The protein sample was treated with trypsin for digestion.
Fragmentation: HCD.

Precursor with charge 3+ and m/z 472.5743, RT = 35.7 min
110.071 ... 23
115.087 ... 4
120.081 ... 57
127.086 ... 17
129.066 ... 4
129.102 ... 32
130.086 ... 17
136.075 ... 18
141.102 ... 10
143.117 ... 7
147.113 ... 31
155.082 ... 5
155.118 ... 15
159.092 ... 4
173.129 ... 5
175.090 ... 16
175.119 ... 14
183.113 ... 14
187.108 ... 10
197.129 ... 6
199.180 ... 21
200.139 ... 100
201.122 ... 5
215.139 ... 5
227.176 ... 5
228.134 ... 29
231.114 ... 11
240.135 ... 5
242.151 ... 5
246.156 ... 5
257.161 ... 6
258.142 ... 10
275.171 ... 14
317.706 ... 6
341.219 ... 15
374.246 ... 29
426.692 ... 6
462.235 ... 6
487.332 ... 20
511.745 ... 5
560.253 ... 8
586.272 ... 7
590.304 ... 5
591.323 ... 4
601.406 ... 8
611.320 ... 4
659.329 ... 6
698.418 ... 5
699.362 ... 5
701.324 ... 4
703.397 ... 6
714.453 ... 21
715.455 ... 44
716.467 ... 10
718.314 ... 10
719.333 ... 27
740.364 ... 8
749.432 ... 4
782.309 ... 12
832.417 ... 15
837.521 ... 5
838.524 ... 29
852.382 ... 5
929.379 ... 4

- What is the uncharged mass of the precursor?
  Computed: 1414.701 Da. Method: (m/z − 1.00728) × 3.

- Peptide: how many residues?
  11 residues.

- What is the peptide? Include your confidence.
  {"SM[+15.9949]RFEDFLARK": "almost certain"}

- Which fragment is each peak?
  immonium F	120.08
y1-H2O+	129.10
y1-NH3+	130.09
y1+	147.11
y5++	317.71
y3+	374.25
y4+	487.33
y9++	591.32
b6-CH4SO+	718.31
y6+	749.43
b6+	782.31
b7+	929.38

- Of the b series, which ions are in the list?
  b6 and b7.

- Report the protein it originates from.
  2-oxoglutarate dehydrogenase-like, mitochondrial (OGDHL, Q9ULD0, Homo sapiens), residues 248 to 258; it is shared, with other genes numbering 1.